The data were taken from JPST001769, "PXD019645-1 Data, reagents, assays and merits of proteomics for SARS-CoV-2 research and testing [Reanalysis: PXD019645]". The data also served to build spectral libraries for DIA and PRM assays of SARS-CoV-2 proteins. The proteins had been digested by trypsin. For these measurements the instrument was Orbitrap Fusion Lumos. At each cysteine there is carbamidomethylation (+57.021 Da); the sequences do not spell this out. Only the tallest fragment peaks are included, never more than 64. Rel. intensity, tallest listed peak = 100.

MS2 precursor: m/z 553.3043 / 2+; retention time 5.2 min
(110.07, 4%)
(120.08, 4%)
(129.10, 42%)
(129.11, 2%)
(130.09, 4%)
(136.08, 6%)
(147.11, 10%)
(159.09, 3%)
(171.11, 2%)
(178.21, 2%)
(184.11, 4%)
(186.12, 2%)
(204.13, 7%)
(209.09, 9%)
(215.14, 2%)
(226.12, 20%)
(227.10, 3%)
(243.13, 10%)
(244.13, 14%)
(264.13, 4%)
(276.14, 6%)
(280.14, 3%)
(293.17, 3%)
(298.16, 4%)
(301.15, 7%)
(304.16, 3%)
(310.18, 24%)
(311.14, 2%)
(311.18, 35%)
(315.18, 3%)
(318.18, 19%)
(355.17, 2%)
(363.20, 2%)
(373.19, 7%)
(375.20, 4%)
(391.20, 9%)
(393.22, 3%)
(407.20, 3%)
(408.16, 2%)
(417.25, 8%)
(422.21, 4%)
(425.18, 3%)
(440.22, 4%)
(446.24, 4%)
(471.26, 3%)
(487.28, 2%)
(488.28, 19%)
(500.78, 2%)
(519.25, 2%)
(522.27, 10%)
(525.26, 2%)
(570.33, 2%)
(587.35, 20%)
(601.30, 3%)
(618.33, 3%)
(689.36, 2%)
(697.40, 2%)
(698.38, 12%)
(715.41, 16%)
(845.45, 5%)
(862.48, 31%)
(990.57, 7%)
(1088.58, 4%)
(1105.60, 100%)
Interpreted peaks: 147.11: y1, 204.13: y2, 318.18: y3, 417.25: y4, 488.28: y5, 587.35: y6, 715.41: y7, 862.48: y8, 990.57: y9, 244.13: b2, 391.20: b3, 519.25: b4, 618.33: b5, 689.36: b6, 129.10: y1-18, 130.09: y1-17, 186.12: y2-18, 301.15: y3-17, 471.26: y5-17, 570.33: y6-17, 698.38: y7-17, 845.45: y8-17, 487.28: y9-17(2+), 226.12: b2-18, 227.10: b2-17, 373.19: b3-18, 601.30: b5-17, 363.20: a3, 1105.60: parent, 171.11: int VA, 276.14: int FQ, 375.20: int FQV, 446.24: int FQVA, 120.08: imm. F
Plausible peptides:
- DKFQVAVNGK	0.99
Modifications: none
Molecular formula: C49H80N14O15
Mass error: +1.2 ppm
Share of listed intensity explained: 71%
Bond coverage: 9 of 9
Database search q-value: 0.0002
Residues whose order the peaks leave open: none